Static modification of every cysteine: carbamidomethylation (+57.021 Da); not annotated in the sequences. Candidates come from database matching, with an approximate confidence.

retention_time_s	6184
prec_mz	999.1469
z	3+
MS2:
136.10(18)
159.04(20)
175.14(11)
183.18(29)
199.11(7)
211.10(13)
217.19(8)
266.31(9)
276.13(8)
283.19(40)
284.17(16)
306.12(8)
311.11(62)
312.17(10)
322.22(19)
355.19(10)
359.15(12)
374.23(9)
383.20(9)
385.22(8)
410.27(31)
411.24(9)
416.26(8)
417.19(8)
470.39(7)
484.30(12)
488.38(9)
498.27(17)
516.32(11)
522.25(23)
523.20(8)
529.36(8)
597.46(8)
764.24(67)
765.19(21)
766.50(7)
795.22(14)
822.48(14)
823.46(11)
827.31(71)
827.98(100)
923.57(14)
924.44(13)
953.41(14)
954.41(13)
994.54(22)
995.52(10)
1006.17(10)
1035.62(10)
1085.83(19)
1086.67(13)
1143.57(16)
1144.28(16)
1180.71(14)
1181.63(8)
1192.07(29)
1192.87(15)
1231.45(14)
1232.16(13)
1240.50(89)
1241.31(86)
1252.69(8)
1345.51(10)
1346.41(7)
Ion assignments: 284.17 = y2, 355.19 = y3, 484.30 = y4, 597.46 = y5, 383.20 = y7(2+), 822.48 = y8, 923.57 = y9, 994.54 = y10, 1180.71 = y11, 764.24 = y14(2+), 311.11 = b2, 410.27 = b3, 283.19 = a2, 136.10 = imm(Y), 159.04 = imm(W), 411.24 = b3 13C, 995.52 = y10 13C, 1181.63 = y11 13C
Interpretation: YFVVTQWESEEAFQAWATGPAIEAHK, 99%
Chemical formula: C140H195N33O41; Calculated mass: 2994.4188 Da; Intensity explained: 31%; Source protein: Antibiotic biosynthesis monooxygenase (MSMEI_5928, I7GFE7); Residues: 51-76; Species: Mycolicibacterium smegmatis

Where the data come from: The sample was obtained from Mycolicibacterium smegmatis. The sample: material: whole cells; medium: Middlebrook 7H9; time: mid-exponential phase (OD600 0.8); genotype: nagA deletion mutant. Digested with trypsin. Source instrument: Orbitrap Fusion. Fragment masses are of low resolution, good to about 0.5 m/z.